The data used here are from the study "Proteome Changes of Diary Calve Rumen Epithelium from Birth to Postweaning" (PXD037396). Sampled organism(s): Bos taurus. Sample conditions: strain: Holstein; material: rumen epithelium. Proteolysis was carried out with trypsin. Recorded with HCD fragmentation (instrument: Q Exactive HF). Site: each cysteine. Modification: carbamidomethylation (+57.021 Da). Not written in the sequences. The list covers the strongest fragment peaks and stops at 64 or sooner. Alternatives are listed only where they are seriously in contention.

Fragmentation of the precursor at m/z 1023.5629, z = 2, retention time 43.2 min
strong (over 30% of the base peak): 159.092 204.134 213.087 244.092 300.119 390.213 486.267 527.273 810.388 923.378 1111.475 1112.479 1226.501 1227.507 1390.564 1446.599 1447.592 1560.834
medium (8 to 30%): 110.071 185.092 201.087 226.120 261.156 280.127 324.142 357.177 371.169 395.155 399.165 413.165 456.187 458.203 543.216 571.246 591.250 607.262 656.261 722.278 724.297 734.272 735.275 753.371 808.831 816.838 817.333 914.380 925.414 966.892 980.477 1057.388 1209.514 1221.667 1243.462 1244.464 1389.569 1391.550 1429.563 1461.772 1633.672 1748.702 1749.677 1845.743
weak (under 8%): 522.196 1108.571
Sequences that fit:
- DQLIQNLLKEEHVPQNK, 0.90
Modified residues: none
Calculated mass: 2045.0906 Da
Mass error: +10.1 ppm
Matched intensity: 16%
Cleavages seen: 8 of 16
Order not fixed by the main ion series: D1-Q2, I4-L7, E10-H12, P14-Q15, N16-K17
Marked peaks: imm. H at 110.071 | b2 at 244.092 | y2 at 261.156 | b3 at 357.177 | y4 at 486.267 | y8 at 980.477 | y9 at 1108.571 | y10 at 1221.667 | b12 at 1461.772 | b13 at 1560.834